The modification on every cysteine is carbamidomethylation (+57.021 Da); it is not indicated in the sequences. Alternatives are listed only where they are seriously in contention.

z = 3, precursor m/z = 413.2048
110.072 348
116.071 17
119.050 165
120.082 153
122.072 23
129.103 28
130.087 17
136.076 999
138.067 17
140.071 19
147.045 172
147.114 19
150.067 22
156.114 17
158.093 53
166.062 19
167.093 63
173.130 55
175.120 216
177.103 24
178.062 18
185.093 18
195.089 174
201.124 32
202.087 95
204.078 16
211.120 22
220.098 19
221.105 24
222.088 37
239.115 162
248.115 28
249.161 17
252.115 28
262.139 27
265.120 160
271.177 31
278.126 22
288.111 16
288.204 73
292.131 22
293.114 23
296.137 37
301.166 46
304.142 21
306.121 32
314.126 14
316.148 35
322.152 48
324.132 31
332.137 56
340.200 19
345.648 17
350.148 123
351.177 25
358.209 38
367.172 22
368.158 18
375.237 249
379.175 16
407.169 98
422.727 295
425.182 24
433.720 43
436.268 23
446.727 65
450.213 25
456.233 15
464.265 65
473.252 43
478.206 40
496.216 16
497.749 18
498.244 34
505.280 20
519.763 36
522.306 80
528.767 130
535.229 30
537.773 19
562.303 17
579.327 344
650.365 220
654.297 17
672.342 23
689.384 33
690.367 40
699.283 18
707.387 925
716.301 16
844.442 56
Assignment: YETHGAGFSIR 0.99
Calculated monoisotopic mass: 1236.5887 Da
Mass error: +3.1 ppm
Intensity explained: 74%
Cleavages seen: 10 of 10
Source protein: Neuropilin-1 (NRP1, O14786)
Position in protein: 127-137
Protein's organism: Homo sapiens
Precursor neutral mass: 1236.593 Da
Assignments:
110.07 → H immonium
120.08 → F immonium
136.08 → Y immonium
158.09 → y1-NH3
167.09 → HG-CO internal
173.13 → SI-CO internal
175.12 → y1
195.09 → HG internal
201.12 → SI internal
211.12 → TH-CO internal
221.11 → TH-H2O internal
239.12 → TH internal
265.12 → a2
271.18 → y2-NH3
278.13 → THG-H2O internal
288.20 → y2
292.13 → GFS internal
293.11 → b2
296.14 → THG internal
350.15 → ETH-H2O internal
358.21 → y3-NH3
367.17 → THGA internal
368.16 → ETH internal
375.24 → y3
422.73 → y8++
425.18 → ETHG internal
473.25 → y9++
505.28 → y4-NH3
522.31 → y4
528.77 → y10-H2O++
537.77 → y10++
562.30 → y5-NH3
579.33 → y5
650.37 → y6
707.39 → y7
716.30 → b7
844.44 → y8

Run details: The origin of the sample is Homo sapiens. Acquired with HCD fragmentation.